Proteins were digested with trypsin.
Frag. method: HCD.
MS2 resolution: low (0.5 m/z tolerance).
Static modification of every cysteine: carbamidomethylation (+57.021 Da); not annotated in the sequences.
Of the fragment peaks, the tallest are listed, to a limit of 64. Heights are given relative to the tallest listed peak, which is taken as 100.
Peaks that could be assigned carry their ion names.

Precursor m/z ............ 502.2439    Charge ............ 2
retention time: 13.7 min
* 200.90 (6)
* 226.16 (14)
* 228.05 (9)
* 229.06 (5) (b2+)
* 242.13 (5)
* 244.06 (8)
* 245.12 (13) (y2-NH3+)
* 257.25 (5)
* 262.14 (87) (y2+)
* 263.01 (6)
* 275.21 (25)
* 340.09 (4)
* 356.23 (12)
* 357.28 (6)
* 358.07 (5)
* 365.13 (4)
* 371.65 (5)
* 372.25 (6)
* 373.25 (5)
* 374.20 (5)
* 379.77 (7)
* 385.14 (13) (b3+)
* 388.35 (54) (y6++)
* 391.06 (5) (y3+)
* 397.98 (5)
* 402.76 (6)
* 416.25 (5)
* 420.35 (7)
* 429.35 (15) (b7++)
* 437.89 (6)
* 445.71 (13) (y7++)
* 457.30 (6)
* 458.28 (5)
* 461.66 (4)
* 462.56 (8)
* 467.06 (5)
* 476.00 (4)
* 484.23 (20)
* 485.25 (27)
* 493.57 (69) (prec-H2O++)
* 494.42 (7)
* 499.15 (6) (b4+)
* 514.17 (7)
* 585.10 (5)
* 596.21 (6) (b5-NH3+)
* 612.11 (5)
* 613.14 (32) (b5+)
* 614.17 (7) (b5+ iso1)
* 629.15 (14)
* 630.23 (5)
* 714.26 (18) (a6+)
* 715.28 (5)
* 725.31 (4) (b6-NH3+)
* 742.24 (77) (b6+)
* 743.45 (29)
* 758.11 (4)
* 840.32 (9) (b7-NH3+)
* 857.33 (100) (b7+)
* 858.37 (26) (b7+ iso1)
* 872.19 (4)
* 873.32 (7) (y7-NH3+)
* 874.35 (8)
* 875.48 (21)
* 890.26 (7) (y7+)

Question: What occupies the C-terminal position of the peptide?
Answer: Lysine, K.

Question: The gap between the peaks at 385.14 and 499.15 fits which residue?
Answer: For a gap of 114.01, the match is asparagine (N), with residue mass 114.04.

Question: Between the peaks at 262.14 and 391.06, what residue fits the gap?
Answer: Difference 128.92, in line with glutamate (E) (residue mass 129.04).

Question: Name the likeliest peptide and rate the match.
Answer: {"LDRNNEDK": 0.99}

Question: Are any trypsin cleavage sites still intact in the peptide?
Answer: 1 missed: after R3.